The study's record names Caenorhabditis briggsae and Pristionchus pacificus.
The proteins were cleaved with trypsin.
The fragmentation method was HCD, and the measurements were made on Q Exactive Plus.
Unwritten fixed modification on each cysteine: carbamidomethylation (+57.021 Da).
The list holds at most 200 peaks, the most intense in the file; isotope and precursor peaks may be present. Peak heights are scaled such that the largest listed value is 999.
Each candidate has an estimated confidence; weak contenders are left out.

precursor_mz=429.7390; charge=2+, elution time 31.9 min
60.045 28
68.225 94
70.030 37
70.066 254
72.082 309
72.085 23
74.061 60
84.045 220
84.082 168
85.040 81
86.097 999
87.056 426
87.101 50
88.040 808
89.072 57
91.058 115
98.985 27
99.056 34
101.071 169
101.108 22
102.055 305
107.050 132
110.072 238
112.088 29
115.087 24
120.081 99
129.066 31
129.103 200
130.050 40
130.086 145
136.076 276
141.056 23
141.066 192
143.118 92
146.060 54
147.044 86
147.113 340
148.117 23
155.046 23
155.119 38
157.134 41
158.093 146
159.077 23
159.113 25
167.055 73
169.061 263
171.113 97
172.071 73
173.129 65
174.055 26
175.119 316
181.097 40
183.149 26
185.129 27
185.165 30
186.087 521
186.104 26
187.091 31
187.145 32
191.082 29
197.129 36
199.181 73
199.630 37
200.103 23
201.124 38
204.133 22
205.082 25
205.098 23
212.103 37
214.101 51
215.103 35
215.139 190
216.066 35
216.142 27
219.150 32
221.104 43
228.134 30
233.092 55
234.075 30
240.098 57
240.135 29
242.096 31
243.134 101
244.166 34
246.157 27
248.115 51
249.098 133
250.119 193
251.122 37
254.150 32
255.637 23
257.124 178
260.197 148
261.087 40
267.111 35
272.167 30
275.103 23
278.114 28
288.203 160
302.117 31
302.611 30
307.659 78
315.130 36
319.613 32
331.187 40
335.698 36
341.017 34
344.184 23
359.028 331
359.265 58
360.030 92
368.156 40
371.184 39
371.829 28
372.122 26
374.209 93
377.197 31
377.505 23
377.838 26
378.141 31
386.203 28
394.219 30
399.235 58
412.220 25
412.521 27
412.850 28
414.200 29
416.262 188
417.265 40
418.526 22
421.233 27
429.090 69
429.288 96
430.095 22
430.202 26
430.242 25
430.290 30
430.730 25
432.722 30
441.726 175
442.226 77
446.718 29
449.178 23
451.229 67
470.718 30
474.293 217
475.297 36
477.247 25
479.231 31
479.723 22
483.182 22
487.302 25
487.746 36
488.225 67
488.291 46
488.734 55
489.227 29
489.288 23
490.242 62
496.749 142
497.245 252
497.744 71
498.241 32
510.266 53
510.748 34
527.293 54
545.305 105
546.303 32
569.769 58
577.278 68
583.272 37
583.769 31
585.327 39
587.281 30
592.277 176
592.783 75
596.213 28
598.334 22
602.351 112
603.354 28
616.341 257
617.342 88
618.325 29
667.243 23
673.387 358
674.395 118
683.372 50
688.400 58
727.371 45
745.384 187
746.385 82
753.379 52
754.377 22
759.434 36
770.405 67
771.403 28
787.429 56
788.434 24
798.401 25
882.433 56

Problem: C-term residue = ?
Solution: Lysine, K.

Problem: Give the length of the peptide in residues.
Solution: The peptide has 8 residues.

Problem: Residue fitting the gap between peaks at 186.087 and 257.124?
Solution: The peaks are 71.037 apart, matching alanine (A) with residue mass 71.037.

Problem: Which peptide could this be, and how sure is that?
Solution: ANAQDVLK (99%)

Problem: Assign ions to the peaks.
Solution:
147.113 y(1)
260.197 y(2)
359.265 y(3)
474.293 y(4)
602.351 y(5)
673.387 y(6)
787.429 y(7)
394.219 y(7)(2+)
186.087 b(2)
257.124 b(3)
129.103 y(1)-18
130.086 y(1)-17
585.327 y(5)-17
770.405 y(7)-17
169.061 b(2)-17
240.098 b(3)-17
368.156 b(4)-17
483.182 b(5)-17
158.093 a(2)
315.130 internal AQD
414.200 internal AQDV
72.082 Imm-V
84.045 Imm-Q-17
84.082 Imm-K-17
86.097 Imm-L/I
87.056 Imm-N
88.040 Imm-D
101.071 Imm-Q
101.108 Imm-K
87.101 Imm-L/I M+1
148.117 y(1) M+1
187.091 b(2) M+1
475.297 y(4) M+1
603.354 y(5) M+1
674.395 y(6) M+1
771.403 y(7)-17 M+1
788.434 y(7) M+1

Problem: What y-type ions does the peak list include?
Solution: y1, y2, y3, y4, y5, y6 and y7.

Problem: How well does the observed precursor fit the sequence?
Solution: The calculated value is m/z 429.7376, and the resulting error is +3.2 ppm.